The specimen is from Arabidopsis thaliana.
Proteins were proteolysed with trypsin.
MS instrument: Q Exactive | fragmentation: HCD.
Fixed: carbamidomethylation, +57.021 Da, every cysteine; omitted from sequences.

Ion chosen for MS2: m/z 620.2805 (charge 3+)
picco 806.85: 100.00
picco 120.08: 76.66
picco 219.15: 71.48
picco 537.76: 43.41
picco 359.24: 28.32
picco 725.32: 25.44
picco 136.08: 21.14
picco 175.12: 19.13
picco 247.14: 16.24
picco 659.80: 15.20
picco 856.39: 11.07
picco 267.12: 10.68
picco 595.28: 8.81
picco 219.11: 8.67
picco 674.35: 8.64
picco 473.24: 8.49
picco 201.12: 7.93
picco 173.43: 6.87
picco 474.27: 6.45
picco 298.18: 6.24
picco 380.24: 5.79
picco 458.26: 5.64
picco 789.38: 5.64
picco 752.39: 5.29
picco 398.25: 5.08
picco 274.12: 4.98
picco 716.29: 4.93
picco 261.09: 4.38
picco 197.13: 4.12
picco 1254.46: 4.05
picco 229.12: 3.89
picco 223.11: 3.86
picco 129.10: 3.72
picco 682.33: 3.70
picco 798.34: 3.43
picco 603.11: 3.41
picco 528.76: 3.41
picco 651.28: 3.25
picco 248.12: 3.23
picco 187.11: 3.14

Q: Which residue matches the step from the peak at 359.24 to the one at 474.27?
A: The observed gap, 115.03, agrees with the residue mass of aspartate (D), 115.03.

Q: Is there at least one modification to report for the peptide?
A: The answer is no.

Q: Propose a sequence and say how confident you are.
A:
#1 FVYMEDERDAEDAIR (99%)

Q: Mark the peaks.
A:
  120.08 Imm-F
  136.08 Imm-Y
  175.12 y1
  219.15 a2
  247.14 b2
  261.09 internal ME
  359.24 y3
  473.24 y8 2+
  474.27 y4
  528.76 y9-H2O 2+
  537.76 y9 2+
  595.28 y10 2+
  651.28 y11-NH3 2+
  659.80 y11 2+
  674.35 y6
  725.32 y12 2+
  789.38 y7
  798.34 y13-NH3 2+
  806.85 y13 2+
  856.39 y14 2+